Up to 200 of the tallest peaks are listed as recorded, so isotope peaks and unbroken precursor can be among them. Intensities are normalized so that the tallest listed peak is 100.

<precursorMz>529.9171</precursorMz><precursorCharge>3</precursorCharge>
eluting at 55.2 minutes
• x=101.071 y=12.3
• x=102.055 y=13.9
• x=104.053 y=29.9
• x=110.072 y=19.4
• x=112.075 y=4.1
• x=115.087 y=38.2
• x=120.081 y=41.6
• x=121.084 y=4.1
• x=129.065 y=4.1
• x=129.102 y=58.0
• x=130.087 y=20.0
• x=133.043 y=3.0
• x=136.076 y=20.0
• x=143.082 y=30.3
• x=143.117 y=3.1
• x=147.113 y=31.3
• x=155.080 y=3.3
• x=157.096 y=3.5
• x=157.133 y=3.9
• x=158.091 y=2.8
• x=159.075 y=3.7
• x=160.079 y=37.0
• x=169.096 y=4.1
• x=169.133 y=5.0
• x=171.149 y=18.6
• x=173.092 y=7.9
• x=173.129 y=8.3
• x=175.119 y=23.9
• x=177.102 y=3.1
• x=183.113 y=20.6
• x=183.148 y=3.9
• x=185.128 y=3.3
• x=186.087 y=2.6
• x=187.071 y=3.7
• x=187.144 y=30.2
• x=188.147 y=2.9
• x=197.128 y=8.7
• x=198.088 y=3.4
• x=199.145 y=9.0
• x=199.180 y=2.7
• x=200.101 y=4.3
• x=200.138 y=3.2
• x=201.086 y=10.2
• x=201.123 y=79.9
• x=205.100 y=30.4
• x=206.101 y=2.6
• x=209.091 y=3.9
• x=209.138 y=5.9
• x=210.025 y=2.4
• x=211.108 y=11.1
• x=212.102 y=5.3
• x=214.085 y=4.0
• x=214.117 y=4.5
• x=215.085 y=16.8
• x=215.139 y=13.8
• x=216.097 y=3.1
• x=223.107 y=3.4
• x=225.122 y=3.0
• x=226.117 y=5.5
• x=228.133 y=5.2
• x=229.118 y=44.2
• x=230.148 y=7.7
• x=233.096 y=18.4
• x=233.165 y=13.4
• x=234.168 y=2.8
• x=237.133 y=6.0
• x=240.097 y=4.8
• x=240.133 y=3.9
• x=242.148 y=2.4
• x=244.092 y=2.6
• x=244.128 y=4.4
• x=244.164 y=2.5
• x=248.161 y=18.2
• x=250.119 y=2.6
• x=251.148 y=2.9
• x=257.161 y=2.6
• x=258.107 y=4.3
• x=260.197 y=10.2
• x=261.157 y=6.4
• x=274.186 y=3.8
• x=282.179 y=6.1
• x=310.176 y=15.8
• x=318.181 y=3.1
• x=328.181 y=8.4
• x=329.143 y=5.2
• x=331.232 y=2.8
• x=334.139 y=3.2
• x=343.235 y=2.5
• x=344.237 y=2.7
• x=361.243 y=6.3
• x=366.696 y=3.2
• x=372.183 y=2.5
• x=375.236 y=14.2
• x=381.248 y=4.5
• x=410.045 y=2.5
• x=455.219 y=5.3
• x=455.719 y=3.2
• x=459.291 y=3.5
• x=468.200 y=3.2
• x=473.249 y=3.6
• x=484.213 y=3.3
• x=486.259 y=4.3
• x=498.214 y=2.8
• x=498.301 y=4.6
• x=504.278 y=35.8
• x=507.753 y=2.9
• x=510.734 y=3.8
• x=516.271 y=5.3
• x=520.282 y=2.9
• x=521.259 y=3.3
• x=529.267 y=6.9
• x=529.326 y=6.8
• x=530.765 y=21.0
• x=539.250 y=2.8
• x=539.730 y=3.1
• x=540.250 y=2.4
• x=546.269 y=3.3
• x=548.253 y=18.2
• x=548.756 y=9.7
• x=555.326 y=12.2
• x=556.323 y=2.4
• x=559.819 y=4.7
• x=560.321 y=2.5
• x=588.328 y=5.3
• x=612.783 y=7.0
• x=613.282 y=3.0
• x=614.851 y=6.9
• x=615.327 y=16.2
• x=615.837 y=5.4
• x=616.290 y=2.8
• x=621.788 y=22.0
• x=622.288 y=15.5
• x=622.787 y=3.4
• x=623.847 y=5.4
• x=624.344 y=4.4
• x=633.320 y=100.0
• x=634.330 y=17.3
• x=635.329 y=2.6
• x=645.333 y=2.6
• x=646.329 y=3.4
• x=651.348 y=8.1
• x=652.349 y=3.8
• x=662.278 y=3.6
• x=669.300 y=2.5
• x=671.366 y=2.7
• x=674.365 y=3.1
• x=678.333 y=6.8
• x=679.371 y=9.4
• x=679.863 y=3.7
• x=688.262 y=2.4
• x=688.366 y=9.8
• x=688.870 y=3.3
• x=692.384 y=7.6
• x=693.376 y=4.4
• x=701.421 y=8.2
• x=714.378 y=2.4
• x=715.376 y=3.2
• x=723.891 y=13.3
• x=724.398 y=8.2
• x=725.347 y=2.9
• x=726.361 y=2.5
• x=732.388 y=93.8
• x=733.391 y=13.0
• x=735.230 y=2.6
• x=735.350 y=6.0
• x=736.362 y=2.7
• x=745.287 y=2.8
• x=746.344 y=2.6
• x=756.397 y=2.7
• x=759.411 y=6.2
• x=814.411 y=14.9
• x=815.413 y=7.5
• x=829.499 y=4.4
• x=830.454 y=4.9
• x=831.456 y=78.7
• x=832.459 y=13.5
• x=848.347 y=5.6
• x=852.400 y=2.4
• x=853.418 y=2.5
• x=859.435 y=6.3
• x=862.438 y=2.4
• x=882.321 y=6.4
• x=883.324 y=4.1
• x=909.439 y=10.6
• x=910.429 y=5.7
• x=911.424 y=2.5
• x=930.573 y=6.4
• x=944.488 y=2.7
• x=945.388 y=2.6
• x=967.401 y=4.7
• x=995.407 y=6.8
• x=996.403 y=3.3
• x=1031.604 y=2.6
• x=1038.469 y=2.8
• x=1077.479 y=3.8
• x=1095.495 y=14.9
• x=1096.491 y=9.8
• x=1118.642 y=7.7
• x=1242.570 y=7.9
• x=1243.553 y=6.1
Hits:
1. MTIFGEGC[+57.0215]HGHLTK (confidence 0.99)
Formula: C68H106N20O20S2 | Monoisotopic mass: 1586.7334 Da | Error: -2.5 ppm | Bonds covered: 10 of 13 | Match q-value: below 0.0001 | Order not shown by the fragments: M1-T2, G5-E6, G7-C8
Peak annotations:
mz,ion
147.113,y1
248.161,y2
361.243,y3
498.301,y4
555.326,y5
692.384,y6
909.439,y8
455.219,y8^2+
1095.495,y10
548.253,y10^2+
1242.570,y11
621.788,y11^2+
678.333,y12^2+
233.096,b2
129.102,y1-H2O
130.087,y1-NH3
230.148,y2-H2O
343.235,y3-H2O
510.734,y9-H2O^2+
539.250,y10-H2O^2+
612.783,y11-H2O^2+
215.085,b2-H2O
205.100,a2
318.181,a3
244.092,internal GEG
334.139,internal FGE
102.055,imm. E
104.053,imm. M
110.072,imm. H
120.081,imm. F
133.043,imm. C(cam)
121.084,imm. F isotope
206.101,a2 isotope
455.719,y8^2+ isotope
548.756,y10^2+ isotope
613.282,y11-H2O^2+ isotope
622.288,y11^2+ isotope
622.787,y11^2+ 2nd isotope
1096.491,y10 isotope
Probable co-eluting peptide: AAAEQSTTKLEQAIK/3 at m/z 530.29, with b2 143.082, b3 214.117, y2 260.197, y3 331.232, y4 459.291, y6 701.421, y9 1031.604, y10 1118.642

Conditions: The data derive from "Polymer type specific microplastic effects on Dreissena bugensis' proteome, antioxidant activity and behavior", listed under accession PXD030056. Source species: Dreissena rostriformis bugensis. Digestive gland lysed in urea/thiourea/CHAPS buffer, sonicated, reduced, alkylated and trypsin-digested in solution; nano-LC on PepMap C18 (50 cm) with 170 min gradient; Q Exactive HF-X data-dependent acquisition, top 15. Conditions of this sample: material: digestive gland. The enzyme used for digestion was trypsin. Source instrument: Q Exactive HF-X.